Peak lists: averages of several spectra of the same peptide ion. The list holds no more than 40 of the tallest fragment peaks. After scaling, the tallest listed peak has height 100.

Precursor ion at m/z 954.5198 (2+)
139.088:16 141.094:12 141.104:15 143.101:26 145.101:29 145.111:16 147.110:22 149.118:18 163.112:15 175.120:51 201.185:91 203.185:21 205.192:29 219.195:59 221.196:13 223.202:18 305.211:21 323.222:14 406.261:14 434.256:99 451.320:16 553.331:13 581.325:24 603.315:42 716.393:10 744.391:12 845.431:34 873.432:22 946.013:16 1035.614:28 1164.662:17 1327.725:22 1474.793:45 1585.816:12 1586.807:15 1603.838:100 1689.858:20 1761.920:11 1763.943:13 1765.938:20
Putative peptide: [iTRAQ8plex]-EFYEK[iTRAQ8plex]PTTER
Est. probability: 99%
Mods: an iTRAQ 8-plex tag on the N-terminus and an iTRAQ 8-plex tag on K5
Formula: C72[13C]14H134N20[15N]2O26
Matched intensity: 43%
Bond coverage: 6 of 9
Organism: Escherichia coli
Order not shown by the fragments: P6-E9
Fragment ions:
175.120  y1
305.211  tag ion
406.261  a1
434.256  b1
553.331  a2
581.325  b2
603.315  y5
716.393  a3
744.391  b3
845.431  a4
873.432  b4
946.013  precursor-NH3++
1035.614  y6
1164.662  y7
1327.725  y8
1474.793  y9

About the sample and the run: The biological material was derived from Escherichia coli. Tandem mass spectra were obtained by HCD.